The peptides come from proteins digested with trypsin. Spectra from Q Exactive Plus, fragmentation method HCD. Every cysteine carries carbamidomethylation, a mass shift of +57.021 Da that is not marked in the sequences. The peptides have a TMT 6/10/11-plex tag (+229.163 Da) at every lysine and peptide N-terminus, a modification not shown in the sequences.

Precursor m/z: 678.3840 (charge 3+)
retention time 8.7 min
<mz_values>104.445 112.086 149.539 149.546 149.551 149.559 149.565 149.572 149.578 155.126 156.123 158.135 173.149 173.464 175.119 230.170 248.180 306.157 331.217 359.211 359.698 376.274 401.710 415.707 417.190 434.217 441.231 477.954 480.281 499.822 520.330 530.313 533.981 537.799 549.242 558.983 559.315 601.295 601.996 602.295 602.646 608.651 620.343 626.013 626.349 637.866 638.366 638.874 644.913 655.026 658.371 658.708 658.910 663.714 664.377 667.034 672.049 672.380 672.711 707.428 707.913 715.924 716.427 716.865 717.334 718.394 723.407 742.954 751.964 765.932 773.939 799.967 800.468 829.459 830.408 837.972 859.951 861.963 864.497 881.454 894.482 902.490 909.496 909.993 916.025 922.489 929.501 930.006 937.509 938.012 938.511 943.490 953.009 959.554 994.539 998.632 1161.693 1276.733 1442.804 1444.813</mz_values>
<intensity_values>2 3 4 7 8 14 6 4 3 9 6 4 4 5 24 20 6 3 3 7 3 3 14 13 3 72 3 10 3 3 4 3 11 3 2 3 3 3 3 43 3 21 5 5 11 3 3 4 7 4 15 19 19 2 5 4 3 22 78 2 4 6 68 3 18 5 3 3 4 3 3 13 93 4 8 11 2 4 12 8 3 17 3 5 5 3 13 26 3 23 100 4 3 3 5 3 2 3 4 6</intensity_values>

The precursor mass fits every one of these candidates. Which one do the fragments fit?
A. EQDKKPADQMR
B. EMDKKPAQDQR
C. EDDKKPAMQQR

Answer: A
Ion matches (b and y): 18 for A, 4 for B and 4 for C.

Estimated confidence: 0.99
Ions assigned:
175.119 → y1
306.157 → y2
434.217 → y3
549.242 → y4
717.334 → y6
537.799 → y7^2
716.427 → y8^2
477.954 → y8^3
773.939 → y9^2
837.972 → y10^2
558.983 → y10^3
359.211 → b1
602.295 → b3
959.554 → b4
480.281 → b4^2
658.910 → b5^2
707.428 → b6^2
742.954 → b7^2
800.468 → b8^2
864.497 → b9^2
417.190 → y3-17
707.913 → y8-17^2
829.459 → y10-17^2
331.217 → a1
672.380 → precursor-18^3
672.711 → precursor-17^3
112.086 → imm R-17
230.170 → cleaved tag
559.315 → y10^3 iso1